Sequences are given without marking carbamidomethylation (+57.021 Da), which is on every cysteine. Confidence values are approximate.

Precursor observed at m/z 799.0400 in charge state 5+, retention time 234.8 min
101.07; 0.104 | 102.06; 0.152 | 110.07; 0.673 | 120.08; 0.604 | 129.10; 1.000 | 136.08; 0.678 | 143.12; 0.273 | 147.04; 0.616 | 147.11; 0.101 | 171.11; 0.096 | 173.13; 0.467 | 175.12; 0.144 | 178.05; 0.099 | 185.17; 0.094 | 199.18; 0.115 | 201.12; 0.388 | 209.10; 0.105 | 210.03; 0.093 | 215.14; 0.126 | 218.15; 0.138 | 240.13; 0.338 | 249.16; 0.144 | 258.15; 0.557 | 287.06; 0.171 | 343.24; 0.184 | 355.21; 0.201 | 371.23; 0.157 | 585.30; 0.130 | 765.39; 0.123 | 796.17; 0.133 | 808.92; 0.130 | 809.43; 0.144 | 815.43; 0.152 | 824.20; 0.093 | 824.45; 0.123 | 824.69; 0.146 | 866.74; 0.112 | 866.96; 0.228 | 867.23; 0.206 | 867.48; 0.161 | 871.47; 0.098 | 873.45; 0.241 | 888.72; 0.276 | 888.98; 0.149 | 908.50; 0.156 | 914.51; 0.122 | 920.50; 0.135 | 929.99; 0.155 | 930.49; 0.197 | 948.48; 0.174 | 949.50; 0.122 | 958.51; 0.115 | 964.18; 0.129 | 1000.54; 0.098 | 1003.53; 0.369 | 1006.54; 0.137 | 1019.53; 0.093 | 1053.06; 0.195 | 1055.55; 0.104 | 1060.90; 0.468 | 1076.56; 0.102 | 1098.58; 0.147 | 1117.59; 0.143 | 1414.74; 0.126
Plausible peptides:
1. (+43.01)-KRISGLIYEETRGVLKVFLENVIRDAVTYTEHAK (0.90)
Calculated mass: 3990.1691 Da; Share of listed intensity explained: 54%; Cleavages seen: 14 of 33; Organism: Homo sapiens; Residues the ladder does not order: K1-L6, E9-K16, N21-D25, V27-Y29, T30-E31
Peak labels:
102.06  imm E
110.07  imm H
120.08  imm F
129.10  y1-H2O
136.08  imm Y
147.11  y1
201.12  y2-NH3
218.15  y2
240.13  internal ISG-H2O
258.15  internal ISG
355.21  y3
371.23  internal ISGL
585.30  y5
808.92  y14^2
873.45  y15^2
929.99  y16^2
930.49  y16^2 isotope
948.48  y8
1003.53  y17^2
1006.54  y26^3
1019.53  y9
1053.06  y18^2
1060.90  y27^3
1098.58  y28^3

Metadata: Derived from Homo sapiens. The sample: material: peripheral blood mononuclear cells; treatment: inflammatory stimulation plus dexamethasone; extract: nuclear proteins; method: Q Exactive LC-MS/MS. Ion dissociation was performed by HCD.